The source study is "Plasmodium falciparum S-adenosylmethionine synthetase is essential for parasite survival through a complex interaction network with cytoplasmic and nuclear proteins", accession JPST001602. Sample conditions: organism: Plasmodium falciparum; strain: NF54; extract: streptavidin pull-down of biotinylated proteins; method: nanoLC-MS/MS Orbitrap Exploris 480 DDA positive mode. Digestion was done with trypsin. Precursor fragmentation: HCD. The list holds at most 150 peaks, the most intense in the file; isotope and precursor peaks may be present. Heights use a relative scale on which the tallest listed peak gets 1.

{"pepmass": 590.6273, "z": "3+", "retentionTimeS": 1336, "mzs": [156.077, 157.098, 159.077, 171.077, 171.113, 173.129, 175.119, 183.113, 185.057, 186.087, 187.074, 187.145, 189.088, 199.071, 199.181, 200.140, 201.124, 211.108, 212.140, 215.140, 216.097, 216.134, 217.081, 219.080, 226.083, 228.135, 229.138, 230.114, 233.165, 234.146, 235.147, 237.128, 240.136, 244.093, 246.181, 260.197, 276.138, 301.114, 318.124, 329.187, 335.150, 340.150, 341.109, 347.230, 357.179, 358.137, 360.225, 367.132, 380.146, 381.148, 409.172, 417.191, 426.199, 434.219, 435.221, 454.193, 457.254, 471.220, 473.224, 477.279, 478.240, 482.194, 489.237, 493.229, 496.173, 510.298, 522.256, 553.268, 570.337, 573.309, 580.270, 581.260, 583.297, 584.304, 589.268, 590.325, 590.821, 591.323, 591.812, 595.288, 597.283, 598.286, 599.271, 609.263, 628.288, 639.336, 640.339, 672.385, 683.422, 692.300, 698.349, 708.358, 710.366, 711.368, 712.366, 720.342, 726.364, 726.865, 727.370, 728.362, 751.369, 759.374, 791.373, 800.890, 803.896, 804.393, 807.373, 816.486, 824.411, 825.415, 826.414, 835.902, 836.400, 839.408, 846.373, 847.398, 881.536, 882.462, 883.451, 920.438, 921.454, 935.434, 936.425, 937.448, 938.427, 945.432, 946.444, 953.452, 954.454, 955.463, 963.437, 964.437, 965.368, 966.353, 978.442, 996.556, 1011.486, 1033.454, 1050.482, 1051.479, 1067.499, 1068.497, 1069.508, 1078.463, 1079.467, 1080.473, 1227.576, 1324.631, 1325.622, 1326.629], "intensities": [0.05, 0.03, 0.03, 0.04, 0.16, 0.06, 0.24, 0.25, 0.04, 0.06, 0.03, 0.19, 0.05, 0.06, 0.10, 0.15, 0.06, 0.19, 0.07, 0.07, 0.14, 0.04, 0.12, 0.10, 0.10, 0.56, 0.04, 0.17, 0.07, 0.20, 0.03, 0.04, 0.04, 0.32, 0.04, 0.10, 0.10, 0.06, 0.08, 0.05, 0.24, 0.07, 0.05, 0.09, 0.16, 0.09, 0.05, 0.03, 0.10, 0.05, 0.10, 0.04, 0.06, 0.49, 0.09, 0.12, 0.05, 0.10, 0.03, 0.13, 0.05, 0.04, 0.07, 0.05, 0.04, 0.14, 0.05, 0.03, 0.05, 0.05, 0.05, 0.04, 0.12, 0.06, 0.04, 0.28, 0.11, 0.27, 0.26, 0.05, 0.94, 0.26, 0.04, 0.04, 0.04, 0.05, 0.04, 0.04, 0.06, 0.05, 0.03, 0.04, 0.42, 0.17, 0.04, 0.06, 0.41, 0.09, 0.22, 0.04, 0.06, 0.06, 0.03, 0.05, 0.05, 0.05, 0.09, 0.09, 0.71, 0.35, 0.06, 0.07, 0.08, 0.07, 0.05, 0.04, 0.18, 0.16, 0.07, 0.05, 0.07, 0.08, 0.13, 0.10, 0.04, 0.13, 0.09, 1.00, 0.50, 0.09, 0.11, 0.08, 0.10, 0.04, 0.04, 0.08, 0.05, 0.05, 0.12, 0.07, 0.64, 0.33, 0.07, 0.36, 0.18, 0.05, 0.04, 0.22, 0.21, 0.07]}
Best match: VAM(+15.99)KPSEEGVSEYLSK [90%]
Calculated monoisotopic mass: 1768.8553 Da | Matched intensity: 12% | Bonds covered: 12 of 15 | Neutral mass: 1768.860 Da
Fragment annotation: y6 (726.36); y6 13C (727.37); y12 (1324.63); y2 (234.15); b2 (171.11); y8 (882.46); y4 (510.30); b9 (945.43); y3 (347.23); y15++ 13C (836.40); y15++ (835.90); b7 (759.37); y5 (639.34); y2-H2O (216.13); y6-H2O (708.36); y5 13C (640.34); y11 (1227.58); y2 13C (235.15); b9++ (473.22); y14-H2O++ (791.37)
Probable co-eluting peptide: INENLYVC(+57.02)R, 2+, precursor 590.79. Ions: y1 (175.12); b2 (228.14); y2 (335.15); b3 (357.18); y3 (434.22); b4 (471.22); b5 (584.30); y4 (597.28); y5 (710.37); y6 (824.41); y7 (953.45); y8 (1067.50)